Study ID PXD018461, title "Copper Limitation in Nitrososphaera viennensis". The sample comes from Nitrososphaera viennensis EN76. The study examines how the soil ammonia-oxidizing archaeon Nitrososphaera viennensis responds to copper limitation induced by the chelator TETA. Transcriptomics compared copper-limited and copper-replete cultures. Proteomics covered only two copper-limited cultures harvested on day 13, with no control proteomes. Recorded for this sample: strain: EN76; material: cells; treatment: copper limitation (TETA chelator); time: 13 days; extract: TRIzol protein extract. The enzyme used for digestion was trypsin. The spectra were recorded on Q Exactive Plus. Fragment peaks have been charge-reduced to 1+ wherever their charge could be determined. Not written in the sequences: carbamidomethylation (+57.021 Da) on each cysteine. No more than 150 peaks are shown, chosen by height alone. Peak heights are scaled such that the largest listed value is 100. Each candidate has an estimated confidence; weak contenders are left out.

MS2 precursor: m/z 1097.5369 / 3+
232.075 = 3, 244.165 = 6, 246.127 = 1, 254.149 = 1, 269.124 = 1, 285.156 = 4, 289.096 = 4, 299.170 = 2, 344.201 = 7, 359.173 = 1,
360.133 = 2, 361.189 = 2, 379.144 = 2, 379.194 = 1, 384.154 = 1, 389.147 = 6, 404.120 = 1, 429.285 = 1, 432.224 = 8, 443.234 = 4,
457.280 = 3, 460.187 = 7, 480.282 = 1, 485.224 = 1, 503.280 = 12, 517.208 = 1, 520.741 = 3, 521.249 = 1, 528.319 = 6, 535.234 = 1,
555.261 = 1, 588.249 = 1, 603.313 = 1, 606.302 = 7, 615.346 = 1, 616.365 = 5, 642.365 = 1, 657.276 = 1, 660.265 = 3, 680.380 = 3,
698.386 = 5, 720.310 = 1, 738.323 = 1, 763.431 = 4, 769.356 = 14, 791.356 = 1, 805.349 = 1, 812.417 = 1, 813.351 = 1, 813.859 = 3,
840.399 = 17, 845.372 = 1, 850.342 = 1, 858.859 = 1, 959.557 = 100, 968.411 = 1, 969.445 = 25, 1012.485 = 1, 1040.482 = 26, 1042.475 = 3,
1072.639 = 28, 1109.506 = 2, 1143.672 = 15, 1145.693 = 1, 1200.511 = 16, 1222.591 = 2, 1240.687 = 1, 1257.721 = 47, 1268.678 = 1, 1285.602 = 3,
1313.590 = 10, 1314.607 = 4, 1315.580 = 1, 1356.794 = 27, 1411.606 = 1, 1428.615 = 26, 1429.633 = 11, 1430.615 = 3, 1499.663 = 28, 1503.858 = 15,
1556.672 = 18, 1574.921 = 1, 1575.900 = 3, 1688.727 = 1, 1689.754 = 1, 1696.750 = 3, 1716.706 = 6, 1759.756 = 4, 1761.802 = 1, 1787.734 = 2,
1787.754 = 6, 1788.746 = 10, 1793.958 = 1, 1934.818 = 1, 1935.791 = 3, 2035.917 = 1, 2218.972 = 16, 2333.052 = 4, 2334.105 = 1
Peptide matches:
1) RGTQYYAEACLDAGCAFVNAIPVFIASTPK (99%)
Mods: only the fixed ones; Chemical formula: C147H224N38O44S2; Theoretical neutral mass: 3289.5900 Da; Error: -0.3 ppm; Share of listed intensity explained: 86%; Source protein: Myo-inositol-1-phosphate synthase (ino, A0A060HMU4); Residues: 151-180; Residues the ladder does not order: R1-Q4, P22-V23, A26-T28, P29-K30
Assigned peaks:
  232.075 int(AC)
  244.165 y2
  285.156 int(VNA)
  289.096 int(AGC)
  299.170 int(NAI)
  360.133 int(AGCA)
  361.189 int(FVN)
  379.144 int(CAF)
  389.147 int(CLD)
  432.224 int(AFVN)
  443.234 b4
  457.280 int(IPVF)
  460.187 int(ACLD)
  480.282 y9++
  485.224 b8++
  503.280 y5
  520.741 b9++
  528.319 y10-NH3++
  606.302 b5
  615.346 int(PVFIAS)
  616.365 y6
  763.431 y7
  769.356 b6
  840.399 b7
  850.342 b15-NH3++
  858.859 b15++
  959.557 y9
  969.445 b8
  1012.485 a9
  1040.482 b9
  1072.639 y10
  1143.672 y11
  1200.511 b10
  1240.687 y12-NH3
  1257.721 y12
  1285.602 a11
  1313.590 b11
  1356.794 y13
  1411.606 b12-NH3
  1428.615 b12
  1499.663 b13
  1503.858 y14
  1556.672 b14
  1574.921 y15
  1716.706 b15
  1759.756 a16
  1787.754 b16
  1788.746 b16 iso1
  1934.818 b17
  2218.972 b20